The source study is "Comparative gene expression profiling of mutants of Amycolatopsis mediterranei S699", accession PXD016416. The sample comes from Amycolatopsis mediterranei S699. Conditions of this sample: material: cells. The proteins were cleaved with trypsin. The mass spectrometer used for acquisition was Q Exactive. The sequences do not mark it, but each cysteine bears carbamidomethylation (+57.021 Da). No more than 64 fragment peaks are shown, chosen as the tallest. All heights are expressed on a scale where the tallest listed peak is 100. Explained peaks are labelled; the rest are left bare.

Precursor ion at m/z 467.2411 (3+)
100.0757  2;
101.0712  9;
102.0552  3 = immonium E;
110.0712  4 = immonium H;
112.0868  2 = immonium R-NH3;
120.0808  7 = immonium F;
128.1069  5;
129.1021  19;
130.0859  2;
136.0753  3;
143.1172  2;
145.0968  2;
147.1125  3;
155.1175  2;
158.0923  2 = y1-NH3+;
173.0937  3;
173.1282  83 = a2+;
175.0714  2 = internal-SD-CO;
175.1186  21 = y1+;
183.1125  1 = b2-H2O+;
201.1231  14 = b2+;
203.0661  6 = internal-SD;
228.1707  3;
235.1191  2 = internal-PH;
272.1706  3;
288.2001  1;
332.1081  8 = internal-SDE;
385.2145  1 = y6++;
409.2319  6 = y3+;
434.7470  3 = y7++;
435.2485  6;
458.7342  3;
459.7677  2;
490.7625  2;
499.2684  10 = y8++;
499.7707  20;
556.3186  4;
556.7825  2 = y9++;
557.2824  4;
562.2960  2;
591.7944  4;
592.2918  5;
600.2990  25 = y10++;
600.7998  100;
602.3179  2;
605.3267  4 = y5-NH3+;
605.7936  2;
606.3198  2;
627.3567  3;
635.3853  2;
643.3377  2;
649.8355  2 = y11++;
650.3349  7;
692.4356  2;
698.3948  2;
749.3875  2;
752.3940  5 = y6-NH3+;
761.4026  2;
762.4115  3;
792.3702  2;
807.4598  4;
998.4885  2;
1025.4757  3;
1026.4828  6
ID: TVSDEVFGRPHR (0.99)
Elemental formula: C60H94N20O19
Explained intensity: 45%
Protein match: M20/M25/M40 family peptidase (RAM_47260, A0A9R0P7Z8)
Location: 397-408
Order taken from the database: F7-R9, P10-H11